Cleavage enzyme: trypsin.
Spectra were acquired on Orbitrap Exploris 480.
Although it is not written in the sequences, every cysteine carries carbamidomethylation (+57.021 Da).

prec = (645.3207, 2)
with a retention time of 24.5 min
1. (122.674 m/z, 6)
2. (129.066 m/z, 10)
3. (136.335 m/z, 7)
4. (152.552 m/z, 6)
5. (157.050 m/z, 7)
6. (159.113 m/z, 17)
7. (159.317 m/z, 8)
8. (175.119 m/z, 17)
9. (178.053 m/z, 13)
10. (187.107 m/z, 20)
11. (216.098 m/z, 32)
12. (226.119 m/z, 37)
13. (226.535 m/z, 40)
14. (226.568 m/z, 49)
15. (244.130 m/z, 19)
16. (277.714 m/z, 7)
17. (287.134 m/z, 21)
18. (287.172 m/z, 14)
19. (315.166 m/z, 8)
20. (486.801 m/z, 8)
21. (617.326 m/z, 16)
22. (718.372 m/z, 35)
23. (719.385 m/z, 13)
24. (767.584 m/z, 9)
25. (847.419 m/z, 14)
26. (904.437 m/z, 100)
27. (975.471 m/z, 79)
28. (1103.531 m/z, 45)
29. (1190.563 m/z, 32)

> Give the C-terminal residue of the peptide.
Arginine (R)

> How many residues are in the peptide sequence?
It contains 13 residues.

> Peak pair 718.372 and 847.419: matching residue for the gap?
Taking the difference yields 129.047, in agreement with glutamate (E), residue mass 129.043.

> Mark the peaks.
m/z 175.119: y1 +R
m/z 617.326: y5
m/z 718.372: y6 +T
m/z 847.419: y7 +E
m/z 904.437: y8 +G
m/z 975.471: y9 +A
m/z 1103.531: y11 +GA
m/z 1190.563: y12 +S
m/z 187.107: b2 +VS
m/z 244.130: b3 +G
m/z 315.166: b4 +A
m/z 287.134: y2-17
m/z 226.119: b3-18
m/z 159.113: a2
m/z 287.172: a4
m/z 129.066: internal GA
m/z 216.098: internal SGA

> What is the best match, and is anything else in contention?
VSGAAGETAEIER, secure, 99%